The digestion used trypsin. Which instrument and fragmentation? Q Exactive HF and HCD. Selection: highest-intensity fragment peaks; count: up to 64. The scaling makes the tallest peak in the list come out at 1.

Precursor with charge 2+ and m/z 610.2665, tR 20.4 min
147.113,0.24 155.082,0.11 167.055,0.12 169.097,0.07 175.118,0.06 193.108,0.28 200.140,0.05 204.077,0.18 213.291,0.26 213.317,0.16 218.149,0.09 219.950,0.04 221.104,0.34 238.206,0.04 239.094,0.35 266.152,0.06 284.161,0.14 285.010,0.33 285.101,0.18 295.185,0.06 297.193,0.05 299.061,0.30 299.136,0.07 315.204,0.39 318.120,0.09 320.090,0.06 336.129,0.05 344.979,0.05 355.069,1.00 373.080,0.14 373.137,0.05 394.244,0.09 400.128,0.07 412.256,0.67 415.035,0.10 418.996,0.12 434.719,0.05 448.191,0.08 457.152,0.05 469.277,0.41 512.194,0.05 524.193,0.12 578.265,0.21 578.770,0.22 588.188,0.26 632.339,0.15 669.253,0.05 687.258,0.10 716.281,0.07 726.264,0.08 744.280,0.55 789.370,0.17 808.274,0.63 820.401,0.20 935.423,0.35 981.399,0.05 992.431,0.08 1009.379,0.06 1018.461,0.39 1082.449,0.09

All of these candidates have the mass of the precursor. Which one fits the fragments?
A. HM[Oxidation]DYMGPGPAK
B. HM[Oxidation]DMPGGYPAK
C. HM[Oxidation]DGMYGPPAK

(C)
Matched ions (b and y): 9 for A, 8 for B and 13 for C.

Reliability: very strong, 99%
Ions assigned:
y1: 147.113
y2-18: 200.140
y2: 218.149
b2-64: 221.104
internal-PPA: 266.152
b2: 285.101
y3-18: 297.193
y3: 315.204
internal-M[Oxidation]DG: 320.090
b3-64: 336.129
y4-18: 394.244
b3: 400.128
y4: 412.256
b4: 457.152
y5: 469.277
b5-64: 524.193
precursor-64^2: 578.265
precursor-64^2 13C: 578.770
b5: 588.188
y6: 632.339
b6-64: 687.258
b7-64: 744.280
b7: 808.274
y8: 820.401
y9: 935.423
y10-64: 1018.461